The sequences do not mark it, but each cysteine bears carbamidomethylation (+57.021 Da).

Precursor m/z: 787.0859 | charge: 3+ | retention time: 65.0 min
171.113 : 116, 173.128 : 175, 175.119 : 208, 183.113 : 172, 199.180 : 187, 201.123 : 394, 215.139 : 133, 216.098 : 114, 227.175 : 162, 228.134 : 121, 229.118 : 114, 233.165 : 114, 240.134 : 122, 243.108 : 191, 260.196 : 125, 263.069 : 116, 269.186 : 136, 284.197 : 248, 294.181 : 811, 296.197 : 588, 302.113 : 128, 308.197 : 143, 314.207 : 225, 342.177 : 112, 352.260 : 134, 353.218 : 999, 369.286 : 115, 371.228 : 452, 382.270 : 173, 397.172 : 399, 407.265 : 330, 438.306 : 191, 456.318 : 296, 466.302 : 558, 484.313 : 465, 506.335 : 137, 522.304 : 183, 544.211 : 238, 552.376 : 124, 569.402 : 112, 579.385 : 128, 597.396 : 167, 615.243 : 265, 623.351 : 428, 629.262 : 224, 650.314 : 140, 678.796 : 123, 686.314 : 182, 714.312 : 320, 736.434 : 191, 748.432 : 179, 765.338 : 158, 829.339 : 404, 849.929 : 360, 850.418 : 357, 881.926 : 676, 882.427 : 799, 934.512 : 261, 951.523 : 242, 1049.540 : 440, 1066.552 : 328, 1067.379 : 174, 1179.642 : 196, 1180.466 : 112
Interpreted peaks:
y2	294.181
y3	407.265
y4	506.335
y6	748.432
y7	934.512
y8	1049.540
y15++	881.926
b2	201.123
b3	314.207
b5	484.313
b6	597.396
y15-CH4SO++	849.929
b2-H2O	183.113
b3-H2O	296.197
b5-H2O	466.302
b6-H2O	579.385
a2	173.128
a5	456.318
a6	569.402
int LLG	284.197
int IPP	308.197
int NQV	342.177
int SLLG	371.228
int PPSD	397.172
int DWNQ	544.211
int PPSDM(+15.99)A	615.243
y15++ isotope	882.427
Shortlist:
- ISLLGIPPSDM(+15.99)AVDWNQVIFK (very high, 98%)
PTMs: oxidation on M11
Chemical formula: C109H171N25O31S
Theoretical neutral mass: 2358.2294 Da
Precursor mass error: +2.8 ppm
Backbone bonds with an ion: 10 of 20
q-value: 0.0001
Protein: L-threonine 3-dehydrogenase (tdh, B6ESA4)
Residues: 261-281
Species: Aliivibrio salmonicida
Measured neutral mass: 2358.236 Da
Stretches of unproven order: I1-S2, L4-G5, P7-V13, N16-Q17, F20-K21

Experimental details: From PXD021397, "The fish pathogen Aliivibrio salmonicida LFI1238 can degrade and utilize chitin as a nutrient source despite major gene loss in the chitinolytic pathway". This one is from Aliivibrio salmonicida LFI1238. Sample details: strain: LFI1238; medium: minimal medium with 1% beta-chitin as sole carbon source; time: mid-exponential phase. Digestion of the proteins employed trypsin. Acquired on Q Exactive with HCD.